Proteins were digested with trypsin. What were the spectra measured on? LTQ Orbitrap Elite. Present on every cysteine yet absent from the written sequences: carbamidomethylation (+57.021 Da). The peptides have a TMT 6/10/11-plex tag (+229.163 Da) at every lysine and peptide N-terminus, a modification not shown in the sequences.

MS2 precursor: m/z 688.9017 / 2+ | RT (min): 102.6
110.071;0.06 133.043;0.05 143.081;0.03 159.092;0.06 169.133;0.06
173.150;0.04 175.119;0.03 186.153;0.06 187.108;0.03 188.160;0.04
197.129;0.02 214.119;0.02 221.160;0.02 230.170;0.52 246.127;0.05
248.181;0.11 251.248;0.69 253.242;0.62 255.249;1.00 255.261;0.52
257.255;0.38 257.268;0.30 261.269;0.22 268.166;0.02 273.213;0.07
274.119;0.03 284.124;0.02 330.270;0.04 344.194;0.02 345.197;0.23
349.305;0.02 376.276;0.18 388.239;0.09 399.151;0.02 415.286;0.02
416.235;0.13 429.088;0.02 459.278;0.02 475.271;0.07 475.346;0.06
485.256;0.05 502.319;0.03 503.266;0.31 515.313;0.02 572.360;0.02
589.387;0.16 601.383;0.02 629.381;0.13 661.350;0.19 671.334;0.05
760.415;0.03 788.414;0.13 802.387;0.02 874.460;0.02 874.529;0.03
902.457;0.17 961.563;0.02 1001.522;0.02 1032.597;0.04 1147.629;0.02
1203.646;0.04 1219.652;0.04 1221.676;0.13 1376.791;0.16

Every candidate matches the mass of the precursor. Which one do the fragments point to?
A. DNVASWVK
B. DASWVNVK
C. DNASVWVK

B, that is, DASWVNVK.

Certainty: 0.99
Ions assigned: 376.276 is y1, 475.346 is y2, 589.387 is y3, 874.529 is y5, 961.563 is y6, 1032.597 is y7, 345.197 is b1, 416.235 is b2, 503.266 is b3, 788.414 is b5, 902.457 is b6, 1001.522 is b7, 572.360 is y3-NH3, 485.256 is b3-H2O, 671.334 is b4-H2O, 388.239 is a2, 475.271 is a3, 760.415 is a5, 874.460 is a6, 1376.791 is prec, 159.092 is imm. W, 230.170 is intact tag